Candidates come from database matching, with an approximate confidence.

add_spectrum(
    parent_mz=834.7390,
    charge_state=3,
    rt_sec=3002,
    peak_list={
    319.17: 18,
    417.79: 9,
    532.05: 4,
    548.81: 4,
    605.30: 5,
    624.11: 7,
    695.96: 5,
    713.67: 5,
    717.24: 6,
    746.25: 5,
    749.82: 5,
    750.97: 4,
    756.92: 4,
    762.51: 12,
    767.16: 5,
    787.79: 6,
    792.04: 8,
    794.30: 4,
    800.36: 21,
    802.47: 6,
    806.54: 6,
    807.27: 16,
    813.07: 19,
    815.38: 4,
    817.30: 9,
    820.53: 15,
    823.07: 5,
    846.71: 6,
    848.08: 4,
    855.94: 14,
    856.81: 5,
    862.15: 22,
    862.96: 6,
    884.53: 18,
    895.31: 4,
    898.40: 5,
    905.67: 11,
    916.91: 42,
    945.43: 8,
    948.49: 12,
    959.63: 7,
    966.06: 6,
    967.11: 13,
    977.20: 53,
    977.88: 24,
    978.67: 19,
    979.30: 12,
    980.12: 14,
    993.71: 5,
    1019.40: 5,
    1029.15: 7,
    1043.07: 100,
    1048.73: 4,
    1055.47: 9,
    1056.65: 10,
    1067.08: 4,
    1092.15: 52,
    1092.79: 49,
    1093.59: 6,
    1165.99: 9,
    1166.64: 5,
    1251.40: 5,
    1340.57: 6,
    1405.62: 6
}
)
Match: NGFVMGEGAGILM(ox)LENLDHALER
Confidence: 90%
Calculated mass: 2501.2043 Da | Error: -3.6 ppm | Intensity explained: 37% | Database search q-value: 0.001 | From protein: 3-oxoacyl-[acyl-carrier-protein] synthase 2 (C8U37_10974, A0A2T5IKG9) | Position in protein: 225-247 | Observed mass: 2501.195 Da
Peak annotations: b3 319.17, y9 2+ 548.81, y10 2+ 605.30, b7-H2O 717.24, y13 2+ 792.04, y14 2+ 820.53, y15 2+ 855.94, y16 2+ 884.53, y18 2+ 977.20, y19 2+ 1043.07, y20 2+ 1092.79, y21 2+ 1165.99

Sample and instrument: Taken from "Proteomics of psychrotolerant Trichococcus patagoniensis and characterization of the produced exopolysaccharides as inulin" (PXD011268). Sample: Trichococcus patagoniensis. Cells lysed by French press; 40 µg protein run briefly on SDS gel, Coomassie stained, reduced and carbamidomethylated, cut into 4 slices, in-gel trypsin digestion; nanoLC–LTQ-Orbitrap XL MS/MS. Digest: trypsin. Fragmentation = CID. Fragment masses are of low resolution, good to about 0.5 m/z.